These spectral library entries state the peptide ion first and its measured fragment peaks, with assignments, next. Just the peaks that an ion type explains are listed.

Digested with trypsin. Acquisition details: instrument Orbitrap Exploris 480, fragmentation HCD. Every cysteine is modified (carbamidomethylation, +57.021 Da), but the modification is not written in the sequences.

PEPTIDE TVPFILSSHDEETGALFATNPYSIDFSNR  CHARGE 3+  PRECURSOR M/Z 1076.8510
[120.08, 0.15] F immonium
[173.13, 0.25] a2
[175.12, 0.06] y1
[201.12, 0.13] b2
[216.10, 0.04] internal-TN
[217.13, 0.04] internal-PF-CO
[219.11, 0.06] internal-FA
[245.13, 0.08] internal-PF
[261.16, 0.05] internal-FI
[320.16, 0.04] internal-FAT
[358.21, 0.07] internal-PFI
[376.19, 0.08] y3
[523.26, 0.14] y4
[549.76, 0.11] y9^2
[558.33, 0.04] b5
[638.29, 0.21] y5
[657.31, 0.07] y11^2
[692.82, 0.11] y12^2
[748.36, 0.11] b14-H2O^2
[751.38, 0.08] y6
[757.35, 0.06] b14^2
[757.86, 0.07] y13-NH3^2
[783.87, 0.05] b15-H2O^2
[792.87, 0.11] b15^2
[838.41, 0.19] y7
[1001.47, 0.09] y8
[1081.51, 0.05] y9-NH3
[1098.52, 1.00] y9
[1212.56, 0.28] y10
[1226.61, 0.04] b11
[1313.61, 0.31] y11
[1355.65, 0.05] b12
[1356.64, 0.06] b12+i
[1367.64, 0.05] y12-NH3
[1384.64, 0.30] y12
[1514.74, 0.10] y27^2
[1531.70, 0.11] y13
[1584.75, 0.19] b15
[1644.81, 0.06] y14
[1697.82, 0.14] b16
[1844.93, 0.04] b17
Reliability: very strong

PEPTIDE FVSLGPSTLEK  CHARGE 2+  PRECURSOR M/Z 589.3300
[102.05, 0.03] E immonium
[120.08, 0.76] F immonium
[129.10, 0.08] y1-H2O
[147.11, 0.05] y1
[173.13, 0.13] internal-SL-CO
[187.11, 0.03] internal-VS
[187.14, 0.03] internal-TL-CO
[201.12, 0.07] internal-SL
[215.14, 0.03] internal-TL
[219.15, 0.94] a2
[247.14, 0.32] b2
[258.14, 0.04] y2-H2O
[276.16, 0.02] y2
[316.17, 0.12] b3-H2O
[334.18, 0.14] b3
[389.24, 0.03] y3
[429.25, 0.03] b4-H2O
[656.37, 0.02] y6-H2O
[674.37, 0.23] y6
[731.39, 0.55] y7
[844.48, 0.15] y8
[913.50, 0.04] y9-H2O
[931.51, 1.00] y9
[1030.57, 0.06] y10
Reliability: very strong

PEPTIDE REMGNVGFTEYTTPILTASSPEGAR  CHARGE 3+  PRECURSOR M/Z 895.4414
[120.08, 0.20] F immonium
[136.08, 0.35] Y immonium
[175.12, 0.11] y1
[183.15, 0.24] internal-PI-CO
[185.09, 0.11] internal-SP
[211.14, 0.24] internal-PI
[300.15, 0.13] internal-TTP
[303.18, 0.07] y3
[324.23, 0.09] internal-PIL
[529.27, 0.20] y5
[552.25, 0.06] b10-H2O^2
[588.25, 0.07] b5
[599.82, 0.19] y12^2
[616.31, 0.22] y6
[684.30, 0.09] b12-H2O^2
[687.33, 0.18] b6
[703.34, 0.45] y7
[734.83, 0.18] b13-H2O^2
[744.35, 0.14] b7
[774.37, 0.39] y8
[783.36, 0.06] b14-H2O^2
[875.42, 0.70] y9
[891.41, 0.22] b8
[974.45, 0.07] b9-H2O
[988.51, 0.44] y10
[992.47, 0.12] b9
[1101.58, 0.06] y11
[1121.50, 0.35] b10
[1198.64, 1.00] y12
[1284.56, 0.14] b11
[1299.69, 0.14] y13
[1385.62, 0.10] b12
[1400.74, 0.07] y14
[1458.68, 0.06] a13
[1468.63, 0.10] b13-H2O
[1486.67, 0.36] b13
Reliability: very strong

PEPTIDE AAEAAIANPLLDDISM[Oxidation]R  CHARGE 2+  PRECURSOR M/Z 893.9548
[143.08, 0.14] b2
[175.12, 0.13] y1
[185.13, 0.08] internal-AI
[201.09, 0.09] internal-AE
[256.16, 0.07] internal-AAI
[272.12, 0.28] b3
[327.20, 0.08] internal-AAIA
[343.16, 0.44] b4
[386.20, 0.14] a5
[409.19, 0.10] y3
[414.20, 0.68] b5
[499.28, 0.11] a6
[522.26, 0.08] y4
[527.28, 0.29] b6
[598.32, 0.13] b7
[637.30, 0.10] y5
[712.36, 0.10] b8
[752.32, 0.16] y6
[865.42, 0.16] y7
[1011.55, 0.29] y9-CH4SO
[1075.54, 1.00] y9
[1125.59, 0.23] y10-CH4SO
[1189.59, 0.47] y10
[1196.62, 0.22] y11-CH4SO
[1260.62, 0.65] y11
[1373.72, 0.24] y12
[1444.76, 0.09] y13
Reliability: very strong

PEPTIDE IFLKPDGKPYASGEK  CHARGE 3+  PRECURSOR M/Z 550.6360
[102.06, 0.09] E immonium
[120.08, 0.33] F immonium
[129.10, 1.00] y1-H2O
[130.09, 0.08] y1-NH3
[136.08, 0.07] Y immonium
[147.11, 0.19] y1
[186.12, 0.08] internal-GK
[233.16, 0.48] a2
[242.19, 0.19] internal-LK
[261.16, 0.36] b2
[374.25, 0.06] b3
[376.19, 0.25] y7^2
[398.20, 0.18] internal-KPDG
[420.21, 0.06] y4
[491.24, 0.10] y5
[574.78, 0.29] y11^2
[638.83, 0.08] y12^2
[654.31, 0.13] y6
[695.37, 0.10] y13^2
[714.42, 0.08] b6
[751.36, 0.67] y7
[768.91, 0.11] y14^2
[899.53, 0.09] b8
[936.48, 0.07] y9
[1148.55, 0.20] y11
Reliability: very strong